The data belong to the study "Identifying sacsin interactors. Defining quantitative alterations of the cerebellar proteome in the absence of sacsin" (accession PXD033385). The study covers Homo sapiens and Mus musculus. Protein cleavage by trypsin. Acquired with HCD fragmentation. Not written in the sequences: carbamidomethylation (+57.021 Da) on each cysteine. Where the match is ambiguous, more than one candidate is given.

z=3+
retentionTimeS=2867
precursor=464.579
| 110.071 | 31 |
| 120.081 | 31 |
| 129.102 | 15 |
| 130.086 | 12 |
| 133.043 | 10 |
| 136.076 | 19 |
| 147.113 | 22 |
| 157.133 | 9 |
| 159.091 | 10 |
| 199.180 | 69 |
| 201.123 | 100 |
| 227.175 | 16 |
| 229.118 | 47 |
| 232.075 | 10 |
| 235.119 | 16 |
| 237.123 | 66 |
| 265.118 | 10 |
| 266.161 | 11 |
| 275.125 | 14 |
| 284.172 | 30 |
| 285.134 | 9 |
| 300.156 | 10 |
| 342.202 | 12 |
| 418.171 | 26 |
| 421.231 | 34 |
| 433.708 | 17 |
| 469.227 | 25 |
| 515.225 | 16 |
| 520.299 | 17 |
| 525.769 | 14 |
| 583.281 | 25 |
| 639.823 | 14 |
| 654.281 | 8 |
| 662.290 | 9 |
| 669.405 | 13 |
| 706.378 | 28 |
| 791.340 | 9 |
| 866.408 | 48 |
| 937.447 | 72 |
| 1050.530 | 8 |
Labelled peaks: 147.113 = y1, 284.172 = y2, 421.231 = y3, 520.299 = y4, 706.378 = y5, 866.408 = y6, 433.708 = y6^2, 937.447 = y7, 469.227 = y7^2, 1050.530 = y8, 525.769 = y8^2, 583.281 = y9^2, 639.823 = y10^2, 227.175 = b2, 342.202 = b3, 129.102 = y1-18, 130.086 = y1-17, 266.161 = y2-18, 199.180 = a2, 201.123 = int(LD-28), 229.118 = int(LD), 232.075 = int(AC), 275.125 = int(HH), 300.156 = int(DIA), 110.071 = imm(H), 133.043 = imm(C(cam)), 159.091 = imm(W)
Top candidate: ILDIACWVHHK, 99%
Calculated monoisotopic mass: 1390.7180 Da
From protein: Cathepsin D (Ctsd, P18242)
Protein positions: 112-122
Protein's organism: Mus musculus
Measured neutral mass: 1390.715 Da
Order not shown by the fragments: none